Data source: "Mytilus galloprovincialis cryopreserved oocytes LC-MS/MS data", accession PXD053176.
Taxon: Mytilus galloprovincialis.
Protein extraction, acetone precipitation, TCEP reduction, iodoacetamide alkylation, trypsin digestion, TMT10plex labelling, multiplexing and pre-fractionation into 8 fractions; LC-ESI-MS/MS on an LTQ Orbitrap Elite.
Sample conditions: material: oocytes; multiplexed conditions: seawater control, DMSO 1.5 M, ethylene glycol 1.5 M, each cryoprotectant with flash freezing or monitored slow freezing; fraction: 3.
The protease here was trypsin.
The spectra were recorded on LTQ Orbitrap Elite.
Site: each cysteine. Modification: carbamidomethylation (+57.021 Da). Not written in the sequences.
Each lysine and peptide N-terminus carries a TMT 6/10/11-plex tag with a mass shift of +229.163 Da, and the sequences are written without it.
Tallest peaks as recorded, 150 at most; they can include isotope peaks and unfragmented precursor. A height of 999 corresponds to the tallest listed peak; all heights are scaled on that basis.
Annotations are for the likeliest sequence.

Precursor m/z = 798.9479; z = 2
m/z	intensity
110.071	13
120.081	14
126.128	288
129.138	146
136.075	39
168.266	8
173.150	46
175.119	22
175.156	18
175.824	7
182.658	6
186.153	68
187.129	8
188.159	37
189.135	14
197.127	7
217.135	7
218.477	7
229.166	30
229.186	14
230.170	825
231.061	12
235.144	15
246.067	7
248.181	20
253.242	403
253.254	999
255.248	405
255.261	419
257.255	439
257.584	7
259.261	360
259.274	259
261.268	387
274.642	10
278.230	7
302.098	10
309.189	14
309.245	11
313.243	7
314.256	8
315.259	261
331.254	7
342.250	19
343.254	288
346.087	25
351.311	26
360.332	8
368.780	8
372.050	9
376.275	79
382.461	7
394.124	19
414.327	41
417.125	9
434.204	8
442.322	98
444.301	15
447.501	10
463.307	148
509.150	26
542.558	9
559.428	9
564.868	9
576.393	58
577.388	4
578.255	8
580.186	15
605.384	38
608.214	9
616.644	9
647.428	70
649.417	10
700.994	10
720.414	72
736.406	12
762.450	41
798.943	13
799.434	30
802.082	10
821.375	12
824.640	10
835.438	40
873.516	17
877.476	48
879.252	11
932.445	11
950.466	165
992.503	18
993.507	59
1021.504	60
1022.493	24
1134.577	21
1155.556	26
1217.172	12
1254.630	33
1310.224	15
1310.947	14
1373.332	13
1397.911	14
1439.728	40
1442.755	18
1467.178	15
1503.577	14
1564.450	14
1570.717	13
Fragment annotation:
y1 +K	376.275
y2 +S	463.307
y3 +I	576.393
y4 +A	647.428
y5 +D	762.450
y6 +D	877.476
y7 +D	992.503
y9 +VY	1254.630
b1 +I	343.254
b2 +V	442.322
b3 +Y	605.384
b4 +D	720.414
b5 +D	835.438
b6 +D	950.466
b7 +A	1021.504
b8 +I	1134.577
a1	315.259
a2	414.327
a3	577.388
a7	993.507
precursor(2+)	798.943
internal-DDA	302.098
internal-DDD	346.087
internal-YDD	394.124
internal-DDDA	417.125
internal-YDDD	509.150
imm. Y	136.075
tag ion	230.170
reporter ion	126.128
reporter ion	129.138
Likeliest peptide: IVYDDDAISK
Confidence: firm
Modifications: only the fixed ones
Elemental formula: C66[13C]8H119N13[15N]2O23
Monoisotopic mass: 1595.8812 Da
Bond coverage: 9 of 9
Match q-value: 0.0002
From protein: Chromodomain-helicase-DNA-binding protein 4 (MGAL_10B093480, A0A8B6G4I7)
Residues the ladder does not order: none